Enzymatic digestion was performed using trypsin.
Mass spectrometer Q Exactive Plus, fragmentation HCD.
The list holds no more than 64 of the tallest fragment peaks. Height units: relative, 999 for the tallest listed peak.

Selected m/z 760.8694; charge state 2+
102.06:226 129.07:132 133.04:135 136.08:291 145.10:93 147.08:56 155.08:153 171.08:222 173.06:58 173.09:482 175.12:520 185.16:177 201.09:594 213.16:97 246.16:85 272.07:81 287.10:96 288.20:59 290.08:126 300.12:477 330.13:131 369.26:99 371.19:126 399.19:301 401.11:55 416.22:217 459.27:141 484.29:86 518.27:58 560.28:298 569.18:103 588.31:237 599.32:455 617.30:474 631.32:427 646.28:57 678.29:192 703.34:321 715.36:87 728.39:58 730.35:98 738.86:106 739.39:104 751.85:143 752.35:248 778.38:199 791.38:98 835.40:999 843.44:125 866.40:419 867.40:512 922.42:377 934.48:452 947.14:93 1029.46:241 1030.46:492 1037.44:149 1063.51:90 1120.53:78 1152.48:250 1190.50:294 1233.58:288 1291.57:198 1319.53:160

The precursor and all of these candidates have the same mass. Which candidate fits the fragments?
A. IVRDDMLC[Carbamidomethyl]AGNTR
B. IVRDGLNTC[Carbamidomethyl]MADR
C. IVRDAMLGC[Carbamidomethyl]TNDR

A
b and y ions matched to peaks: 13 for A, 6 for B and 6 for C.

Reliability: 99%
Interpreted peaks: y1 (175.12), b5 (599.32), y8 (922.42), y10 (1152.48), p-NH3++ (752.35), y11-NH3 (1291.57), y6 (678.29), a2 (185.16), y9 (1037.44), p-H2O++ (751.85), immonium C(cam) (133.04), b7 (843.44), b3 (369.26), b6 (730.35), y7 (791.38), b2 (213.16), b4 (484.29), y5 (518.27), y11-NH3++ (646.28)
Probably co-isolated: AEEC[Carbamidomethyl]YYDENVAR/2 at m/z 759.81, with b2 (201.09), y2 (246.16), b3 (330.13), y4 (459.27), y5 (588.31), y6 (703.34), y7 (866.40), y8 (1029.46)